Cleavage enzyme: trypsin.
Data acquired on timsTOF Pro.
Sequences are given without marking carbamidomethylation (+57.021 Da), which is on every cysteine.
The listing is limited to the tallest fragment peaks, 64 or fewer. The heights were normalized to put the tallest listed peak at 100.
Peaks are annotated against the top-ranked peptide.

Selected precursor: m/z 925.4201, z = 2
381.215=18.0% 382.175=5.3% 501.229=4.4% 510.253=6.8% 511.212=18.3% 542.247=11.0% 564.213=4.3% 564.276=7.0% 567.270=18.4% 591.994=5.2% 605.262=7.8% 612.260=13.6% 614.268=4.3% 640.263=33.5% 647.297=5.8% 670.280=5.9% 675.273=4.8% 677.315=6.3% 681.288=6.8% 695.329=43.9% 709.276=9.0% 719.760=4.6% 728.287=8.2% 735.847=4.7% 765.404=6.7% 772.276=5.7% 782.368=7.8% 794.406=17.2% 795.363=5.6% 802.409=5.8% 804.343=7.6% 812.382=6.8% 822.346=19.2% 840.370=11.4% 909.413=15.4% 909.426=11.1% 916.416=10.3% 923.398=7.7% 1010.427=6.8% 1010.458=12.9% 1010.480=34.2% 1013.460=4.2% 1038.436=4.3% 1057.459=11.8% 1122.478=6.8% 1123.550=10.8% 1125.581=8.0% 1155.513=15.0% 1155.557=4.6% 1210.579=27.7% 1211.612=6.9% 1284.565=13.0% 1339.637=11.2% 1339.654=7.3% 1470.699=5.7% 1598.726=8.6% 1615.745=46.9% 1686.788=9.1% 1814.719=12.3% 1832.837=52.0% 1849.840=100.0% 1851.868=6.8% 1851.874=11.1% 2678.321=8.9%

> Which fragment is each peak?
381.215	y3
382.175	b3
510.253	y4
511.212	b4
567.270	y5
612.260	a5
640.263	b5
677.315	y6-H2O
695.329	y6
709.276	b6-H2O
794.406	y7
812.382	a7
822.346	b7-H2O
840.370	b7
909.426	y8
916.416	precursor-H2O²⁺
923.398	b8-H2O
1010.480	y9
1038.436	b9-H2O
1123.550	y10
1155.513	b10
1210.579	y11
1339.637	y12
1598.726	y14-NH3
1615.745	y14
1686.788	y15
1849.840	precursor

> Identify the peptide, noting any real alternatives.
  YAFEESLTDVQGEYAK - very strong

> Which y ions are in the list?
y3, y4, y5, y6, y7, y8, y9, y10, y11, y12, y14 and y15.